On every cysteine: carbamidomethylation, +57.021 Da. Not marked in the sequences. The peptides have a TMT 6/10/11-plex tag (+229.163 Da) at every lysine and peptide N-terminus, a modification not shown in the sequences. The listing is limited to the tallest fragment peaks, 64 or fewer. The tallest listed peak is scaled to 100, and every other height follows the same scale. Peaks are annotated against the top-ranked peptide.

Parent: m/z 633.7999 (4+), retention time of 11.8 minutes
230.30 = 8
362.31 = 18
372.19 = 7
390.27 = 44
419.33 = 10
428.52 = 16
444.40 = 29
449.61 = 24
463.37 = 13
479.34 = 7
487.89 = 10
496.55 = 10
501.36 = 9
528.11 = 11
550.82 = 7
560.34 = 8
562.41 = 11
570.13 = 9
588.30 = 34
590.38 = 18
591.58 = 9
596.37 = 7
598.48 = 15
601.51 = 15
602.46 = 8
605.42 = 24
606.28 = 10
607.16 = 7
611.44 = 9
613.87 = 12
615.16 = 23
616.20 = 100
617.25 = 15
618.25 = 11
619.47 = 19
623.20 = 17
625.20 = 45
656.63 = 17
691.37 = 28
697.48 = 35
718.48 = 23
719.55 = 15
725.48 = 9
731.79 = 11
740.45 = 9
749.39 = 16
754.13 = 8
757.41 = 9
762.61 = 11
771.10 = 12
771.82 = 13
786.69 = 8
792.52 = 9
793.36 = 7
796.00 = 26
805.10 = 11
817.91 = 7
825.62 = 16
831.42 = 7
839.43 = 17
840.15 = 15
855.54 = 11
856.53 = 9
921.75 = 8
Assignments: 718.48 is y6, 855.54 is y7, 428.52 is y7²⁺, 611.44 is y10²⁺, 740.45 is y12²⁺, 921.75 is y15²⁺, 444.40 is b2, 691.37 is b4, 463.37 is b6²⁺, 656.63 is b9²⁺, 771.10 is b11²⁺, 839.43 is b12²⁺
Best candidate: VDSCPHQEETQHHTEEALR
Estimated probability: 0.99
Mods: only the fixed ones; Chemical formula: C101[13C]4H163N32[15N]O38S; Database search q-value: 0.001; Protein's organism: Homo sapiens; Observed mass: 2531.170 Da

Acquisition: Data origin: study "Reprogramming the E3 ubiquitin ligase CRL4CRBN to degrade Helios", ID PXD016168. Taxon: Homo sapiens. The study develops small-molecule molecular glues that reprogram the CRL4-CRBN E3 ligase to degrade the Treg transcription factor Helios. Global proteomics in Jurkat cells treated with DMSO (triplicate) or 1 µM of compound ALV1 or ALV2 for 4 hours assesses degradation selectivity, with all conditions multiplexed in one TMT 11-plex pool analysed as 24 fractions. The sample: run type: fraction series; strain: Jurkat; material: cells; health: T-cell acute lymphoblastic leukemia cell line; time: 4 hours; tmt channels: vehicle (DMSO) x3, ALV1 1 µM, ALV2 1 µM; fraction: 21. Proteins were subjected to digestion with trypsin. The instrument was Orbitrap Fusion Lumos, and the fragmentation method was CID. Fragment tolerance: 0.5 m/z.